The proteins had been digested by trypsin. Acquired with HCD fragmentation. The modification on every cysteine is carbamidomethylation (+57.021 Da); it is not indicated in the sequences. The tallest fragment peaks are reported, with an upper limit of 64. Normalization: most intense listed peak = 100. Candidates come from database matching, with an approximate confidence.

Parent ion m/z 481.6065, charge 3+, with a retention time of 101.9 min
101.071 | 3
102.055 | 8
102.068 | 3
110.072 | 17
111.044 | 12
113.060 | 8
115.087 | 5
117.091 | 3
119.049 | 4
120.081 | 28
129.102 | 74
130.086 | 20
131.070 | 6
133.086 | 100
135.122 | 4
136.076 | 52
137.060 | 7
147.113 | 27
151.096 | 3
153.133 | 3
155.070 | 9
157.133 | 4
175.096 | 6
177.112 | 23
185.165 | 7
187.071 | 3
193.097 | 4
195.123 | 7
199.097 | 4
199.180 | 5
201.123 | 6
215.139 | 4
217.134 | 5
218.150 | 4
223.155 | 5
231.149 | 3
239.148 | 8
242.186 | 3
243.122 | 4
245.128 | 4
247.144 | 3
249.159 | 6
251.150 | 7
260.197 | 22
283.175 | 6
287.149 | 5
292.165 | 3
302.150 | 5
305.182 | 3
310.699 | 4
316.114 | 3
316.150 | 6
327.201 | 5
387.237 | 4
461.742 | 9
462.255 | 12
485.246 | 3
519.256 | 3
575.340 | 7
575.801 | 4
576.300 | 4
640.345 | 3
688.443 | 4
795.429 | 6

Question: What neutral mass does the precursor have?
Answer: Result 1441.798 Da; calc: (m/z − 1.00728) × 3.

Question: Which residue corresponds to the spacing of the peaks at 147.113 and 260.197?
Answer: Taking the difference yields 113.084, in agreement with leucine or isoleucine (L/I), residue mass 113.084.

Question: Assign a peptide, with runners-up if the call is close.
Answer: KKFPFGYISDLK
Est. probability: 0.99

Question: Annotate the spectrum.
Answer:
m/z 129.102: b2(2+)
m/z 136.076: imm. Y
m/z 120.081: imm. F
m/z 147.113: y1
m/z 260.197: y2
m/z 130.086: y1-NH3
m/z 462.255: y4
m/z 575.340: y5
m/z 316.150: ISD internal
m/z 795.429: y7
m/z 302.150: PFG internal
m/z 387.237: b3-NH3
m/z 242.186: y2-H2O
m/z 640.345: b11-NH3(2+)

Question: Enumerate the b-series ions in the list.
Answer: b2.

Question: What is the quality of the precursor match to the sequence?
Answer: The expected m/z is 481.6063, making the error +0.5 ppm.

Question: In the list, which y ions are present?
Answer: y1, y2, y4, y5 and y7.

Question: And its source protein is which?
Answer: Leukocyte elastase inhibitor A (Serpinb1a, Q9D154), residues 202 to 213; it is shared, with other genes numbering 1.